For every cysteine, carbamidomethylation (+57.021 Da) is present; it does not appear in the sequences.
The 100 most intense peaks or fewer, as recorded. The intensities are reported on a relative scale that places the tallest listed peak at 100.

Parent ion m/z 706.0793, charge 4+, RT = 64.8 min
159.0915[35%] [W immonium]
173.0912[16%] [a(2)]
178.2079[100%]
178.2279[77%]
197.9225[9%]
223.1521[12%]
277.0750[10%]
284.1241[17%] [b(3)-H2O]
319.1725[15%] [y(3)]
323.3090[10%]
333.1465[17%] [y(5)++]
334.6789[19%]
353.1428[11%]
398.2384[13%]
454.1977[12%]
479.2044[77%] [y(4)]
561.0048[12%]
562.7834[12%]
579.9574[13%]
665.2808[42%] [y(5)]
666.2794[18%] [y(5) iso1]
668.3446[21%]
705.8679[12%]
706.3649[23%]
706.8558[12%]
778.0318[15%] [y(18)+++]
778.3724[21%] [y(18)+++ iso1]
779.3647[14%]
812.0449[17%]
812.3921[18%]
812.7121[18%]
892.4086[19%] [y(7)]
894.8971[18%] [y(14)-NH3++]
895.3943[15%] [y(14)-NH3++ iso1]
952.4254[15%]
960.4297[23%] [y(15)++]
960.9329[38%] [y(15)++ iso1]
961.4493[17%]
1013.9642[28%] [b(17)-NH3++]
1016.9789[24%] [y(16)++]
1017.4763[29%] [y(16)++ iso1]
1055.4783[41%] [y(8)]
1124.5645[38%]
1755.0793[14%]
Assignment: EATSTGK(gg)LNQENEHIYNLWCSGR 90%
PTMs: a diglycine remnant of ubiquitin on K7
Formula: C118H181N37O42S
Protein match: PAT complex subunit CCDC47 (CCDC47, Q96A33)
Location: 190-212

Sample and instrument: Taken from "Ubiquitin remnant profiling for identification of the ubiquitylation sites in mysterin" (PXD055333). The material is from Homo sapiens. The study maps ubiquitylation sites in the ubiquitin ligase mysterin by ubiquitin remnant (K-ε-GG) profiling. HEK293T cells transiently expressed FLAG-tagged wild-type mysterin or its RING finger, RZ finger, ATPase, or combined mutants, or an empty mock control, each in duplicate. Experimental condition: strain: HEK293T; material: cells; genotype: mysterin wild type overexpression; extract: K-ε-GG ubiquitin remnant peptide enrichment. Protein cleavage by trypsin. The fragmentation method was HCD, and the measurements were made on Orbitrap Fusion Lumos.